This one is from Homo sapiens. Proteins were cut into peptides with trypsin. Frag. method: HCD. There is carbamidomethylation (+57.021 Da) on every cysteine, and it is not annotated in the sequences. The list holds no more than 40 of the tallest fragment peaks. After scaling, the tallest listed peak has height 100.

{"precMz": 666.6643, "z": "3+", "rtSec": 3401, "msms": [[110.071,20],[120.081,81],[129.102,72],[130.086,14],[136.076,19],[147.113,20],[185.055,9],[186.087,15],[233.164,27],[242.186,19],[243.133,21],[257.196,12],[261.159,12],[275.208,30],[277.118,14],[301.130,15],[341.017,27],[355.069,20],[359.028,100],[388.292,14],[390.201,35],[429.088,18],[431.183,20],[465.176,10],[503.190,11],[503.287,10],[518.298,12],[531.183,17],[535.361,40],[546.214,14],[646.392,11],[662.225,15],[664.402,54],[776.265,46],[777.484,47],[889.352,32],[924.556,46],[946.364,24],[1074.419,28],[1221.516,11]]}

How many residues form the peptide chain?
Length: 16 residues.

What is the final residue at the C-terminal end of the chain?
Residue: lysine (K).

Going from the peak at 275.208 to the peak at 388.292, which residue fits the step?
The gap is 113.084, which matches leucine or isoleucine (L/I), residue mass 113.084.

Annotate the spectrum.
y1 +K = 147.11; y2 +K = 275.21; y3 +L = 388.29; y4 +F = 535.36; y5 +E = 664.40; y6 +L = 777.48; y7 +F = 924.56; b4 = 531.18; b5 +M = 662.23; b6 +N = 776.27; b7 +L = 889.35; b8 +G = 946.36; b9 +Q = 1074.42; b10 +F = 1221.52; y1-H2O = 129.10; y1-NH3 = 130.09; y2-H2O = 257.20; y5-H2O = 646.39; y8-NH3^2 = 518.30; b8-NH3^2 = 465.18; a4 = 503.19; int(GQ) = 186.09; int(FL-CO) = 233.16; int(LK) = 242.19; int(LE) = 243.13; int(FL) = 261.16; int(EF) = 277.12; int(YH) = 301.13; int(FLE) = 390.20; int(LEFL) = 503.29; int(YHMN) = 546.21; imm. H = 110.07; imm. F = 120.08; imm. Y = 136.08

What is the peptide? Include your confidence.
  N(deam)DYHMNLGQFLEFLKK - secure